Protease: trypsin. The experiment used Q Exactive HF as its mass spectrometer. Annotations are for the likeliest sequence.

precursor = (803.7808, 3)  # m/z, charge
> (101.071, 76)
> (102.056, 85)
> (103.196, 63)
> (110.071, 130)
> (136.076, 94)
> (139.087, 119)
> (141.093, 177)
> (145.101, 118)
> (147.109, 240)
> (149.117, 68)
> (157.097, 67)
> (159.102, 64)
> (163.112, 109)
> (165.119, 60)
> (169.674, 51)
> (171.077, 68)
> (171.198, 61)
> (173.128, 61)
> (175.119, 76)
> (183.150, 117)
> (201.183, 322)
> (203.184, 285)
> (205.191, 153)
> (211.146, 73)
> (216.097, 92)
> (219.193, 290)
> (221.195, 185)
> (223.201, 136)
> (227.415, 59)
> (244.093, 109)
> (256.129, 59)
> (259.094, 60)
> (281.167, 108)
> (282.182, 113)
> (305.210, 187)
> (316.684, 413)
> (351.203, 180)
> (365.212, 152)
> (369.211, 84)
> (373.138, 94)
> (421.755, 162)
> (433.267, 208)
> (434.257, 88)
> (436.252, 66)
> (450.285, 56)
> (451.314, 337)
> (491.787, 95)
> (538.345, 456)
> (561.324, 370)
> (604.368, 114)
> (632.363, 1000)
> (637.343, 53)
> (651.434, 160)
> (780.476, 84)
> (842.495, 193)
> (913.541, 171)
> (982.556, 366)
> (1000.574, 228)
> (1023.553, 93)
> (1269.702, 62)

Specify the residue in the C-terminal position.
Lysine [K].

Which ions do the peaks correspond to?
immonium Q 101.07, immonium E 102.06, int NE-CO 216.10, int NE 244.09, intact tag 305.21, int PLAS 369.21, b1 433.27, y1 451.31, y2 538.35, b2 561.32, a3 604.37, b3 632.36, y3 651.43, y4 780.48, b5 842.50, b6 913.54, b7-H2O 982.56, b7 1000.57, y6 1023.55, b10-H2O 1269.70

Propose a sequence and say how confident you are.
(+304.21)-QQAPLASVSTVNEEISK(+304.21)
Match probability: 99%